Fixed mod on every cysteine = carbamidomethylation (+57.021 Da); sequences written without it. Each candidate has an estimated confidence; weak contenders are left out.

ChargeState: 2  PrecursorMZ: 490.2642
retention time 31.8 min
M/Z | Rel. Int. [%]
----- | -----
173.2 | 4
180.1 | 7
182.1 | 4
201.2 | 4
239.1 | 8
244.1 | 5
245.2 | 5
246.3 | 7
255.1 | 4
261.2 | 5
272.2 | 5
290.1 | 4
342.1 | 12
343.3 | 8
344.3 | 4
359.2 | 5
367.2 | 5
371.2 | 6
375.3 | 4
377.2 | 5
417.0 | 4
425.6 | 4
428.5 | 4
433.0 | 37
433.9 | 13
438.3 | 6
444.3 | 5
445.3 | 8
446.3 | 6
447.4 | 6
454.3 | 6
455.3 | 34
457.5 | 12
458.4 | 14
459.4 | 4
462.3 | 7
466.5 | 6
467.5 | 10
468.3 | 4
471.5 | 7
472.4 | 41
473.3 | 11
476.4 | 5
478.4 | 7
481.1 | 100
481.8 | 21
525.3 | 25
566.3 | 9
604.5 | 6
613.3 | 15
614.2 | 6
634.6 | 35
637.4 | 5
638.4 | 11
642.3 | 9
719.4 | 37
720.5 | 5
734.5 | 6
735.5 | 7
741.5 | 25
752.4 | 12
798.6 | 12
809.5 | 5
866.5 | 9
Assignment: KVNIGTQGY
Certainty: 99%
PTMs: none | Theoretical neutral mass: 978.5134 Da | Mass error: +0.4 ppm | Explained intensity: 38% | Bond coverage: 6 of 8 | Protein match: Methyl-accepting chemotaxis protein McpA (mcpA, P39214) | Protein positions: 194-202 | Species: Bacillus subtilis | Residues whose order the peaks leave open: K1-V2, G5-T6
Ion assignments: [(182.1, "y1"), (239.1, "y2"), (342.1, "b3"), (367.2, "y3"), (438.3, "b4-NH3"), (455.3, "b4"), (481.1, "precursor-H2O++"), (525.3, "y5"), (613.3, "b6"), (614.2, "b6 13C"), (638.4, "y6"), (734.5, "y7-H2O"), (741.5, "b7"), (752.4, "y7"), (798.6, "b8")]

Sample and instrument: This sample is of Bacillus subtilis subsp. subtilis str. 168 origin. It compares small protein enrichment on small-pore solid phase material, alternative proteases to trypsin (Lys-C, Arg-C, chymotrypsin) and a proteogenomic search database, and applies the protocol to cells grown under 14 conditions. The sample: strain: 168 trp+; material: cells; extract: trypsin digest; method: LTQ Orbitrap Elite, CID. The digesting enzyme was trypsin. Note that fragmentation was by CID. Expect fragment mass errors of up to 0.5 m/z.